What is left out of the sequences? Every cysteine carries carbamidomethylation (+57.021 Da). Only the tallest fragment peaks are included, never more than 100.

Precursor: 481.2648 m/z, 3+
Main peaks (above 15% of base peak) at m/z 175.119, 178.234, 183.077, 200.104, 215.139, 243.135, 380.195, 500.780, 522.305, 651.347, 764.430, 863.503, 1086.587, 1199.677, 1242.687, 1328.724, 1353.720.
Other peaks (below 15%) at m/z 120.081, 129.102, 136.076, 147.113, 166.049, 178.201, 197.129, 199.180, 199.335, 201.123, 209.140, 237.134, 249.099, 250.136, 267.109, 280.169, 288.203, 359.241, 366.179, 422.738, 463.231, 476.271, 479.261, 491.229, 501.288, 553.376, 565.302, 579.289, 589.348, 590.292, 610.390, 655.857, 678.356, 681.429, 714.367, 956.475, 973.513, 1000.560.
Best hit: AQLEHVLEYALR
Match confidence: secure
Cleavages seen: 10 of 11 | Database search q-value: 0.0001 | Organism: Trichoplusia ni
Peak identities: [(764.430, "y6+"), (863.503, "y7+"), (651.347, "y5+"), (522.305, "y4+"), (1353.720, "y11-NH3+"), (215.139, "LE-CO internal"), (243.135, "LE internal"), (500.780, "y8++"), (380.195, "LEH internal"), (200.104, "b2+"), (1242.687, "y10+"), (175.119, "y1+"), (183.077, "b2-NH3+"), (1000.560, "y8+"), (209.140, "HV-CO internal"), (359.241, "y3+"), (678.356, "b6+"), (136.076, "immonium Y"), (267.109, "EH internal"), (237.134, "HV internal"), (479.261, "LEHV internal"), (249.099, "EH-H2O internal"), (579.289, "b5+"), (565.302, "y9++"), (288.203, "y2+"), (366.179, "EHV internal")]

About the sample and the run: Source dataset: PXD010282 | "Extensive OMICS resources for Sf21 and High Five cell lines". Species in the dataset: Spodoptera frugiperda and Trichoplusia ni. Recorded for this sample: strain: High Five; material: cells; extract: tryptic peptides, high pH reversed-phase prefractionated; method: MaxQuant Andromeda peak list, HCD FTMS. For digestion, trypsin was used. Charge deconvolution was applied to those fragments whose charge was readable.